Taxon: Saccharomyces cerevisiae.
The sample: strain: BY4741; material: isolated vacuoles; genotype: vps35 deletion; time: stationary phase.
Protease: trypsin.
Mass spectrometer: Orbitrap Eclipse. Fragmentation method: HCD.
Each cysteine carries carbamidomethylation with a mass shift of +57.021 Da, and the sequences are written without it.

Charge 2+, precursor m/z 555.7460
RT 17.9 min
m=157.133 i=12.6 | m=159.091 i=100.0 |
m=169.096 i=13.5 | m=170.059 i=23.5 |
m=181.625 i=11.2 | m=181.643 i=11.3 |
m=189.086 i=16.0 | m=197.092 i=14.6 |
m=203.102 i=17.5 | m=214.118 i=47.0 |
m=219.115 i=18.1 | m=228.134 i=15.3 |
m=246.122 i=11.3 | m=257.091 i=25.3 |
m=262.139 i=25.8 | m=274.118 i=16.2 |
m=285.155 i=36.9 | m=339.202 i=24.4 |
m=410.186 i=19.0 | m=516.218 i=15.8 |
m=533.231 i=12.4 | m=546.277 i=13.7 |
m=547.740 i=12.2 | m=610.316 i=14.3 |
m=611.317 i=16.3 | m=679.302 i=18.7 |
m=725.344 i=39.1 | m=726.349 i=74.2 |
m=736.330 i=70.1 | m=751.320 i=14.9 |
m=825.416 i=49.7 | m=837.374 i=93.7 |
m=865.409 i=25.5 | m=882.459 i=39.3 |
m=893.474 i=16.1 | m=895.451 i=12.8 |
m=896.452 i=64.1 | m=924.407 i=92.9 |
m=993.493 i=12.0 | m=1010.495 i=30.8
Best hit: WSTGGCSIDK (99%)
Calculated mass: 1109.4812 Da
Mass error: -3.3 ppm
Matched intensity: 37%
Bond coverage: 5 of 9
From protein: Nucleoporin NUP145 (NUP145, P49687)
Protein positions: 949-958
Taxon: Saccharomyces cerevisiae
Measured neutral mass: 1109.477 Da
Peaks accounted for: {"y2": 262.139, "y6": 679.302, "y7": 736.330, "y8": 837.374, "y9": 924.407, "b2": 274.118, "y8-18(2+)": 410.186, "a2": 246.122, "immonium W": 159.091}